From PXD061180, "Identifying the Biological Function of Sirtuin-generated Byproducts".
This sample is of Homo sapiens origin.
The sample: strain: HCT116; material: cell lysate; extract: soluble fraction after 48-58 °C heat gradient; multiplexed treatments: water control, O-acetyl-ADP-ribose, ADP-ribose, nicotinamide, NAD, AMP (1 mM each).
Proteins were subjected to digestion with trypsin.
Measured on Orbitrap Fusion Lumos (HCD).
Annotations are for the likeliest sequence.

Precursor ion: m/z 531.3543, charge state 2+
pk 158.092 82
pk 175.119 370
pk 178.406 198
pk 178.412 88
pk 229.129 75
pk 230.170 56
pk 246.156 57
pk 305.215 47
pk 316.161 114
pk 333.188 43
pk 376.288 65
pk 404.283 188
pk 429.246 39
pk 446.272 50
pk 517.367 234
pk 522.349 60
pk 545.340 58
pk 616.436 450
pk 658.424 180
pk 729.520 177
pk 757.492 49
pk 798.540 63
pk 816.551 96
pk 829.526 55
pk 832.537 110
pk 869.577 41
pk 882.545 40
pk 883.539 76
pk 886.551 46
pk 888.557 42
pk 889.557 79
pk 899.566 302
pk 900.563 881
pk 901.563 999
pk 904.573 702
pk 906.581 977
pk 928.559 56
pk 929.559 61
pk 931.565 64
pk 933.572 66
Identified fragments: 175.119: y1+; 246.156: y2+; 333.188: y3+; 446.272: y4+; 545.340: y5+; 658.424: y6+; 404.283: b1+; 517.367: b2+; 616.436: b3+; 729.520: b4+; 816.551: b5+; 158.092: y1-NH3+; 229.129: y2-NH3+; 316.161: y3-NH3+; 429.246: y4-NH3+; 798.540: b5-H2O+; 869.577: b6-H2O+; 376.288: a1+; 522.349: prec-H2O++; 305.215: tag ion
ID: (tmtpro)-VLVISAR, probability 80% / (tmtpro)-VLVLSAR, probability 20%
These differ only by I and L, which have the same mass.